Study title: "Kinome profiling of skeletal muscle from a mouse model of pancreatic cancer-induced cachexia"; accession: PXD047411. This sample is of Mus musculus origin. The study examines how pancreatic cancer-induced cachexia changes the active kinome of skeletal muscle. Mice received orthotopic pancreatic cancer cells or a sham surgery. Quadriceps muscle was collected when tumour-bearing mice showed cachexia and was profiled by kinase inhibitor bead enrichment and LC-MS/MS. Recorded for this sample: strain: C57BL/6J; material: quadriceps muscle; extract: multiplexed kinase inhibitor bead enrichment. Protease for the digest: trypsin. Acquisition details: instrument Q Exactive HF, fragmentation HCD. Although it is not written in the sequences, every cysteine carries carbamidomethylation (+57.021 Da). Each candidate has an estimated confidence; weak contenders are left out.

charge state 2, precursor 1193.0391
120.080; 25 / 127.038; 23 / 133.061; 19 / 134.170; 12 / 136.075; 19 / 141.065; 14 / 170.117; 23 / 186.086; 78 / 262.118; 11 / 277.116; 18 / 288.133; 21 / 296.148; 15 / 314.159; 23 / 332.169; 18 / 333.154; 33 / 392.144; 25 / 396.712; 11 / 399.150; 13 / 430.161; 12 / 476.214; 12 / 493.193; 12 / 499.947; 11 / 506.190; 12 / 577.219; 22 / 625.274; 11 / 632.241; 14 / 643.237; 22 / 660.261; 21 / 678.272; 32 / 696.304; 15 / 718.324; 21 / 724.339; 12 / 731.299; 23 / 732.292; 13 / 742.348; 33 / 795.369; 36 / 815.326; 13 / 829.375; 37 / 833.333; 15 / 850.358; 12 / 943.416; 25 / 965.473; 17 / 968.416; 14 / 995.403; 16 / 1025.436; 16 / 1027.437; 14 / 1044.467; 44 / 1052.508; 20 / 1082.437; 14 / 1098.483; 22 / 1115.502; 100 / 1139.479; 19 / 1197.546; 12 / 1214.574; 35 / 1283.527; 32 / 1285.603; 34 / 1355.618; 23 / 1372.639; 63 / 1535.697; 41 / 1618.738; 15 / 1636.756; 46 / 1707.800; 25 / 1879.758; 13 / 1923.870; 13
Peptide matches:
- ANFEDTATYSAVATNSHGQVSTN | 90%
Molecular formula: C99H149N29O40 | Mass error: +5.0 ppm | Bond coverage: 16 of 22 | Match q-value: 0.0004 | From protein: Myomesin 2 (Myom2, Q14BI5) | Position in protein: 219-241 | Neutral mass: 2384.064 Da | Residues the ladder does not order: A1-N2, H17-T22
Interpreted peaks: y1 at 133.061, y7 at 742.348, y8 at 829.375, y9 at 943.416, y10 at 1044.467, y11 at 1115.502, y12 at 1214.574, y13 at 1285.603, y14 at 1372.639, y15 at 1535.697, y16 at 1636.756, y17 at 1707.800, y19 at 1923.870, b2 at 186.086, b3 at 333.154, b5 at 577.219, b6 at 678.272, b8 at 850.358, y7-H2O at 724.339, y10-NH3 at 1027.437, y11-NH3 at 1098.483, y12-NH3 at 1197.546, y14-NH3 at 1355.618, y16-H2O at 1618.738, b6-H2O at 660.261, b7-H2O at 731.299, b7-NH3 at 732.292, b8-NH3 at 833.333, b9-H2O at 995.403, b10-H2O at 1082.437, NF internal at 262.118, FE internal at 277.116, FED internal at 392.144, FEDT internal at 493.193, NFED internal at 506.190, imm F at 120.080, imm Y at 136.075